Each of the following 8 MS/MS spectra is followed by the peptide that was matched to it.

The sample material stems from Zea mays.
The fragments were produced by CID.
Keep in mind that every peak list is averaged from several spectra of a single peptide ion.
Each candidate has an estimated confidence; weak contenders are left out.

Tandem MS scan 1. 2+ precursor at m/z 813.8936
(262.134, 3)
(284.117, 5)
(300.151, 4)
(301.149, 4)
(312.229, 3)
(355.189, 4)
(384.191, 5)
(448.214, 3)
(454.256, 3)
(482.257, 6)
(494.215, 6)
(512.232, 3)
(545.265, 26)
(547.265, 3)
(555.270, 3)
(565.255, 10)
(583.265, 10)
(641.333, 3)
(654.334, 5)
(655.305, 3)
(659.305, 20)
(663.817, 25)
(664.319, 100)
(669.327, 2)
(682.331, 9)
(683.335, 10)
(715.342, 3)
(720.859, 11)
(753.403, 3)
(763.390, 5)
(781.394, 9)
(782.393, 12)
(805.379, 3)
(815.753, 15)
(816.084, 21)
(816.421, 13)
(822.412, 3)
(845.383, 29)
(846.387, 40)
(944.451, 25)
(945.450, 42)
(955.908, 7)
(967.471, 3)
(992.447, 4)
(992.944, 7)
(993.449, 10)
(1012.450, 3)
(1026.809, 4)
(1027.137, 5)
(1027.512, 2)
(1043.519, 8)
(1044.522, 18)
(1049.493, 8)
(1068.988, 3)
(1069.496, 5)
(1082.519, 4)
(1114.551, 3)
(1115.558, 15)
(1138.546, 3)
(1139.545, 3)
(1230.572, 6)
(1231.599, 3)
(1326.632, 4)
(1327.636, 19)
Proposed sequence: EGLPDAVVWN[+0.9840]PWDK
Est. probability: 0.99
Chemical formula: C76H107N17O23
Calculated monoisotopic mass: 1625.7726 Da
Share of listed intensity explained: 57%
Marked peaks: 664.319 [y11++] | 945.450 [y7] | 846.387 [y6] | 545.265 [y4] | 1327.636 [y11] | 1044.522 [y8] | 1115.558 [y9] | 720.859 [y12++] | 565.255 [b6-H2O] | 583.265 [b6] | 781.394 [b8] | 682.331 [b7] | 482.257 [internal-PDAVV] | 494.215 [b5-H2O] | 1230.572 [y10] | 284.117 [internal-PDA] | 763.390 [b8-H2O] | 654.334 [a7] | 1082.519 [b10] | 300.151 [b3] | 967.471 [b9] | 655.305 [y11-H2O++] | 753.403 [a8] | 448.214 [y3] | 262.134 [y2] | 805.379 [prec-NH3++] | 512.232 [b5] | 555.270 [a6] | 1027.512 [y8-NH3]

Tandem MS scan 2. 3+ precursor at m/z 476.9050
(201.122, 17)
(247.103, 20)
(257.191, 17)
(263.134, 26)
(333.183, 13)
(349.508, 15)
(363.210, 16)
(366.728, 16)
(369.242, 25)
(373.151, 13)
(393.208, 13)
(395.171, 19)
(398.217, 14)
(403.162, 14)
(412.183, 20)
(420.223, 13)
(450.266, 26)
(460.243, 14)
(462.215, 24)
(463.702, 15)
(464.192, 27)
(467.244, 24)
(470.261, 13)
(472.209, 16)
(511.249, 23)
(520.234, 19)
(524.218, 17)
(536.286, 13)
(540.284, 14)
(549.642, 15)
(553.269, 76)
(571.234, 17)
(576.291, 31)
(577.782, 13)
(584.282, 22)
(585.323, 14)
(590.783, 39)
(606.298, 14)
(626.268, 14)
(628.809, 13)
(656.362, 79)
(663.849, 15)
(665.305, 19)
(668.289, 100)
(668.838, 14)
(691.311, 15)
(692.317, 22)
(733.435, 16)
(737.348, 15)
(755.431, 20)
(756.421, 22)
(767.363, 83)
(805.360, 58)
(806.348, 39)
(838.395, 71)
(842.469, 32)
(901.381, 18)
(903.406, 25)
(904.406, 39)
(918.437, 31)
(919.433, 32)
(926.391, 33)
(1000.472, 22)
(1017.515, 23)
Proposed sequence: FTYVLNDADDKK
Est. probability: 0.99
Chemical formula: C64H97N15O22
Calculated monoisotopic mass: 1427.6933 Da
Share of listed intensity explained: 19%
Marked peaks: 805.360 [y7] | 590.783 [y10++] | 919.433 [y8 isotope] | 918.437 [y8] | 576.291 [y5] | 511.249 [b4] | 1017.515 [y9] | 1000.472 [y9-NH3] | 412.183 [b3] | 257.191 [y2-H2O] | 691.311 [y6]

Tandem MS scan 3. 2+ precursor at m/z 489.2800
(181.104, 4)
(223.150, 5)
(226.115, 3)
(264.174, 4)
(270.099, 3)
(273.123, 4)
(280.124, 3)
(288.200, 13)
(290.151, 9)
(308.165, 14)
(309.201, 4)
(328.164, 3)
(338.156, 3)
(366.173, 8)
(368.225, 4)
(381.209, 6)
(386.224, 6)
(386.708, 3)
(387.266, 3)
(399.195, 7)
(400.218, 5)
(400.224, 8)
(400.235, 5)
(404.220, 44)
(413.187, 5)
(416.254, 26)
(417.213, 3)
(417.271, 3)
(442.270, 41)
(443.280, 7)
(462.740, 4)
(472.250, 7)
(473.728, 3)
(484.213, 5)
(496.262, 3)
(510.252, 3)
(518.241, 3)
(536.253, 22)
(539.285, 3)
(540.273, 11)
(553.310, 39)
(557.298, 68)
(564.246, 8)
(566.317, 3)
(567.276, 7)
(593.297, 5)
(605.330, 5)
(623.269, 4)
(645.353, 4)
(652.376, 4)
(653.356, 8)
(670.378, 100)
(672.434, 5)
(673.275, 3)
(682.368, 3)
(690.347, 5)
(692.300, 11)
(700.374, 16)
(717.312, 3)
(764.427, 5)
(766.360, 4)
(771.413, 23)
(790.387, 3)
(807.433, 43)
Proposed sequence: GIHLDGPLR
Est. probability: 0.99
Chemical formula: C43H72N14O12
Calculated monoisotopic mass: 976.5454 Da
Share of listed intensity explained: 56%
Marked peaks: 670.378 [y6] | 557.298 [y5] | 404.220 [y7++] | 807.433 [y7] | 442.270 [y4] | 308.165 [b3] | 288.200 [y2] | 540.273 [y5-NH3] | 290.151 [b3-H2O] | 653.356 [y6-NH3] | 366.173 [internal-HLD] | 443.280 [y4 isotope] | 690.347 [b7] | 593.297 [b6] | 652.376 [y6-H2O] | 368.225 [y3-NH3] | 539.285 [y5-H2O] | 270.099 [internal-DGP]

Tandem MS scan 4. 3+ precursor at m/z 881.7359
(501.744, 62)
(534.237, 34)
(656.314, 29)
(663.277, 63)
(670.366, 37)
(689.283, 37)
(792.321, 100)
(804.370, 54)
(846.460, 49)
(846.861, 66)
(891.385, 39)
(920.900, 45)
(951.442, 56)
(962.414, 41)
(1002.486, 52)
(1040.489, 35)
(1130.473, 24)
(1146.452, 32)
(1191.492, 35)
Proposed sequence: GAALASDAFFPFAWNDAVEEAC[+57.0215]QR
Est. probability: 0.90
Chemical formula: C118H167N31O37S
Calculated monoisotopic mass: 2642.1860 Da
Share of listed intensity explained: 62%
Marked peaks: 792.321 [y6] | 846.861 [y14++] | 663.277 [y5] | 951.442 [b10] | 804.370 [b9] | 962.414 [y8] | 891.385 [y7] | 689.283 [y11++] | 1191.492 [y10] | 534.237 [y4] | 1130.473 [y19++]

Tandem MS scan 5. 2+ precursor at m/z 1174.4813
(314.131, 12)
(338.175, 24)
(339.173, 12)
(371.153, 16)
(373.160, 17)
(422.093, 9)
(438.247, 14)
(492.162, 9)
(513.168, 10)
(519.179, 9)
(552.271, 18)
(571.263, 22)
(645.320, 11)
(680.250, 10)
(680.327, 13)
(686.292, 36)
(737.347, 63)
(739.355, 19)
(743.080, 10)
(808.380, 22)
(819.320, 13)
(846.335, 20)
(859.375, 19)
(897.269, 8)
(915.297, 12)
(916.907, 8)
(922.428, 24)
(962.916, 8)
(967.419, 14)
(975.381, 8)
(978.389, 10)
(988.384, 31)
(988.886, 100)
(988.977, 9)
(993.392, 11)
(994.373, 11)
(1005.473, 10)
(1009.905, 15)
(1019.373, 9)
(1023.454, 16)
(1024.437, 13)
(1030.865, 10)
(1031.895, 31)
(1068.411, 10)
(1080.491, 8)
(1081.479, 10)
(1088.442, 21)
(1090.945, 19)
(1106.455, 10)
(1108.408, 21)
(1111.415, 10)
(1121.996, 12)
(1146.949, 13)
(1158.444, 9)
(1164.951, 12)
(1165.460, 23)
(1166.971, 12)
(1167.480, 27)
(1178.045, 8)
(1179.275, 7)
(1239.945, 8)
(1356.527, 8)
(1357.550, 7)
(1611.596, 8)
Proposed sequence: GDLSPTDC[+57.0215]FDC[+57.0215]GTNAGQDVYR
Est. probability: 0.99
Chemical formula: C95H142N28O38S2
Calculated monoisotopic mass: 2346.9481 Da
Share of listed intensity explained: 47%
Marked peaks: 737.347 [y6] | 686.292 [b7] | 988.384 [y17++] | 1031.895 [y18++] | 338.175 [y2] | 922.428 [y8] | 1165.460 [prec-H2O++] | 571.263 [b6] | 808.380 [y7] | 1088.442 [y19++] | 1108.408 [b10] | 846.335 [b8] | 552.271 [y4] | 373.160 [b4] | 1023.454 [y9] | 680.327 [y5] | 339.173 [y2 isotope] | 314.131 [internal-PTD] | 993.392 [b9] | 1081.479 [y10 isotope] | 1005.473 [y9-H2O] | 1611.596 [b15] | 975.381 [b9-H2O] | 1080.491 [y10]

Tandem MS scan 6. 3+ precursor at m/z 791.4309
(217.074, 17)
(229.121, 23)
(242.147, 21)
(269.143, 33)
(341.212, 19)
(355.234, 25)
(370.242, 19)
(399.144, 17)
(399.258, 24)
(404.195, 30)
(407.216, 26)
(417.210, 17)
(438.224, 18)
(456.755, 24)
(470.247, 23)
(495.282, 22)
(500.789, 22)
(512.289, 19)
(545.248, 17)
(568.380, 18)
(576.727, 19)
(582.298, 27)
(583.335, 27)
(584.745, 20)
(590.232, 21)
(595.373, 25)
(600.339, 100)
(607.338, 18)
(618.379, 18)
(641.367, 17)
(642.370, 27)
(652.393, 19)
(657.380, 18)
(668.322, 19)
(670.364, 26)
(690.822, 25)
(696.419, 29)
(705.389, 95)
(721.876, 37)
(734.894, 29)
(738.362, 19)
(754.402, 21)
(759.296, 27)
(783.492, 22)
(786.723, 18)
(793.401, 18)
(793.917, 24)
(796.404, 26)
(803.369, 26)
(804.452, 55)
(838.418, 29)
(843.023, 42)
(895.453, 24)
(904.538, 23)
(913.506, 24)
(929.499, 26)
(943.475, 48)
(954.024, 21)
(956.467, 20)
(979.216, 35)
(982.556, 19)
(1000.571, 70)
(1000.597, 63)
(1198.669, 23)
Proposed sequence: EVAGLILSFPDETPVVVLSAMGK
Est. probability: 0.90
Chemical formula: C108H178N24O33S
Calculated monoisotopic mass: 2371.2709 Da
Share of listed intensity explained: 34%
Marked peaks: 705.389 [y7] | 1000.597 [y10] | 804.452 [y8] | 943.475 [y18-NH3++] | 721.876 [y14++] | 696.419 [b7] | 583.335 [b6] | 355.234 [internal-AGLI] | 595.373 [internal-PVVVLS] | 895.453 [y17++] | 399.258 [internal-VVLS] | 229.121 [b2] | 470.247 [b5] | 500.789 [y10++] | 242.147 [internal-AGL] | 982.556 [y10-H2O] | 341.212 [internal-VAGL] | 607.338 [y12-NH3++]

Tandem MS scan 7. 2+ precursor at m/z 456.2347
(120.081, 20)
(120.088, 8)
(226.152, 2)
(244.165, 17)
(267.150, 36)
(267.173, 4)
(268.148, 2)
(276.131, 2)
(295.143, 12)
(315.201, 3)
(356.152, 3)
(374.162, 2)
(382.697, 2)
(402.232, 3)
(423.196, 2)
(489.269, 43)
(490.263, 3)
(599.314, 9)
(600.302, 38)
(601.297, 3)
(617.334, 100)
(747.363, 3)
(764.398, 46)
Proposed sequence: FFQSSAPK
Est. probability: 0.99
Chemical formula: C43H62N10O12
Calculated monoisotopic mass: 910.4549 Da
Share of listed intensity explained: 94%
Marked peaks: 617.334 [y6] | 764.398 [y7] | 489.269 [y5] | 600.302 [y6-NH3] | 267.150 [a2] | 120.081 [Imm-F] | 244.165 [y2] | 295.143 [b2] | 599.314 [y6-H2O] | 315.201 [y3] | 402.232 [y4] | 601.297 [y6-NH3 isotope] | 747.363 [b7-H2O] | 226.152 [y2-H2O] | 276.131 [internal-FQ] | 374.162 [internal-QSSA] | 382.697 [y7++] | 423.196 [b3]

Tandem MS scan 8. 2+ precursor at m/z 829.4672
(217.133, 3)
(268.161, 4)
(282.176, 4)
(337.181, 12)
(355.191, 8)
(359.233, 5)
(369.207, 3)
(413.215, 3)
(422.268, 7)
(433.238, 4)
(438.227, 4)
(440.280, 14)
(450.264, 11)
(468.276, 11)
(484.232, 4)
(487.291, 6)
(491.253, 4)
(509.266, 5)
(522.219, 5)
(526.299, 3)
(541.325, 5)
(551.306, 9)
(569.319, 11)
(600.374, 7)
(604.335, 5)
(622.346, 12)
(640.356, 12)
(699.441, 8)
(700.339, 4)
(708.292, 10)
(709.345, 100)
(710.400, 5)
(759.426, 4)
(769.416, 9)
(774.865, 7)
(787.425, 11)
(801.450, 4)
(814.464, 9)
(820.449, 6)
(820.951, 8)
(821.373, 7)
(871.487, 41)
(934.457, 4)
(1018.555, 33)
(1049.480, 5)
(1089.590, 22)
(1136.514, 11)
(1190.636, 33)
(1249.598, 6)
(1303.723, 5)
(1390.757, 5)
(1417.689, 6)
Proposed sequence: GPLSITAFGDVLQLAR
Est. probability: 0.99
Chemical formula: C75H124N20O22
Calculated monoisotopic mass: 1656.9199 Da
Share of listed intensity explained: 59%
Marked peaks: 871.487 [y8] | 1018.555 [y9] | 1190.636 [y11] | 1089.590 [y10] | 440.280 [a5] | 640.356 [b7] | 622.346 [b7-H2O] | 337.181 [b4-H2O] | 450.264 [b5-H2O] | 569.319 [b6] | 468.276 [b5] | 787.425 [b8] | 551.306 [b6-H2O] | 769.416 [b8-H2O] | 814.464 [y7] | 355.191 [b4] | 820.951 [prec-NH3++] | 699.441 [y6] | 600.374 [y5] | 487.291 [y4] | 820.449 [prec-H2O++] | 1303.723 [y12] | 359.233 [y3] | 541.325 [a6] | 1390.757 [y13] | 268.161 [b3] | 433.238 [internal-ITAF] | 759.426 [a8]